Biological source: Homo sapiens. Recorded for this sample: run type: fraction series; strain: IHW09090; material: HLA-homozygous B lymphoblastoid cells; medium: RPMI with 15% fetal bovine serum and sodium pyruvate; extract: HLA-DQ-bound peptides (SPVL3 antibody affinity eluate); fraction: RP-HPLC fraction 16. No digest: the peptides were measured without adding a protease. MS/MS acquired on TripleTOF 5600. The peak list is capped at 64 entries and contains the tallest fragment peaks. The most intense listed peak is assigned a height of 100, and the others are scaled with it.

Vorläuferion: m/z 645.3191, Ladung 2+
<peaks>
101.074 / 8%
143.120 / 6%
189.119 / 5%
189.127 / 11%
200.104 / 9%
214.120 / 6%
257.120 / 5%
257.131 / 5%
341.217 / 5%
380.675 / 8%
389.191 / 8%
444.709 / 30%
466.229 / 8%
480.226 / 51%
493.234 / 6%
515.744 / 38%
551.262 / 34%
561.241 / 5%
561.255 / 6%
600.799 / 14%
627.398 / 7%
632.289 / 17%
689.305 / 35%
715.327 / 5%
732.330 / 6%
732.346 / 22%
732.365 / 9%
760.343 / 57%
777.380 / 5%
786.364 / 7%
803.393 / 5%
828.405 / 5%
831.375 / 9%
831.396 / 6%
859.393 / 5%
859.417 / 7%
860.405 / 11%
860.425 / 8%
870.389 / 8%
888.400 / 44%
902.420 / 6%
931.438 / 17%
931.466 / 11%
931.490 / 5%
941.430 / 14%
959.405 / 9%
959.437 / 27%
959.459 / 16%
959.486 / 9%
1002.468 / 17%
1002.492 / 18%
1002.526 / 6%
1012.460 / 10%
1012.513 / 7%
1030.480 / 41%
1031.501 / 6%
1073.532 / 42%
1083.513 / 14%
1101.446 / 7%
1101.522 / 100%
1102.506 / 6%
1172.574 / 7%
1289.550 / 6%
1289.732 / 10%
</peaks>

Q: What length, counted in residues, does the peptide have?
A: Peptide length = 14 residues.

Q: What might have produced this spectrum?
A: ASRDMAGAQAAAVA
Confidence: 0.99
Close rivals: none close

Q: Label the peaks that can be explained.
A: b12 1101.52; b8 760.34; b10++ 480.23; b9 888.40; b11 1030.48; b11++ 515.74; b7 689.31; b12++ 551.26; b9++ 444.71; b10 959.44; a8 732.35; b6 632.29; b13++ 600.80; b10-H2O 941.43; b12-H2O 1083.51; y2 189.13; a9 860.41; b11-H2O 1012.46; internal AQ 200.10; b9-H2O 870.39; y10 860.43; b8++ 380.68; internal AAA 214.12; b5 561.24

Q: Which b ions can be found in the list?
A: b5, b6, b7, b8, b9, b10, b11, b12 and b13.

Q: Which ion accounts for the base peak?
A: m/z: 1101.522 | Ion: b12 | Description: the first 12 residues (ASRDMAGAQAAA), charge 1+